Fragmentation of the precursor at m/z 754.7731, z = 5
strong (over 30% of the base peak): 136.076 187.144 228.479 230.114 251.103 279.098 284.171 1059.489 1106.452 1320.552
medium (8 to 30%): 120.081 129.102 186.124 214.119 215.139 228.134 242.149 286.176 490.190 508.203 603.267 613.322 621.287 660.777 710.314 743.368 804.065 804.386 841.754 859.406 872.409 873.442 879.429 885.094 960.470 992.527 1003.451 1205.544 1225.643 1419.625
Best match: DYTQINVGNLELSANHNILQIVDVCMESEKDHK
How sure: 90%
Competing matches: nothing close
Mods: none; Molecular formula: C160H257N45O56S2; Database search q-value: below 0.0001; Taxon: Homo sapiens; Observed mass: 3768.829 Da; Order taken from the database: D1-Y2, T3-Q4, N6-G8, N9-E11, L12-I21, S28-D31, H32-K33
What each peak is: 129.102 is y1-H2O+; 136.076 is Imm-Y; 186.124 is int. NV-CO; 214.119 is int. NV; 228.134 is int. IN; 230.114 is int. TQ; 242.149 is int. QI; 251.103 is a2+; 279.098 is b2+; 284.171 is y2+; 490.190 is b4-H2O+; 508.203 is b4+; 603.267 is y10++; 621.287 is b5+; 660.777 is y11++; 710.314 is y12++; 743.368 is y6+; 841.754 is y22+++; 872.409 is y7+; 960.470 is y25+++; 1003.451 is y8+; 1106.452 is y9+; 1225.643 is b22++; 1320.552 is y11+; 1419.625 is y12+

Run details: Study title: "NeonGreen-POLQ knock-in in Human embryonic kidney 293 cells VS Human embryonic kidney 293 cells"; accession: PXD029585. Sample: Homo sapiens. Recorded for this sample: strain: HEK-293T; material: nuclear extract; extract: mNeonGreen-Trap immunoprecipitation. The protein sample was treated with trypsin for digestion. The spectra come from Orbitrap Exploris 480, and fragmentation was by HCD.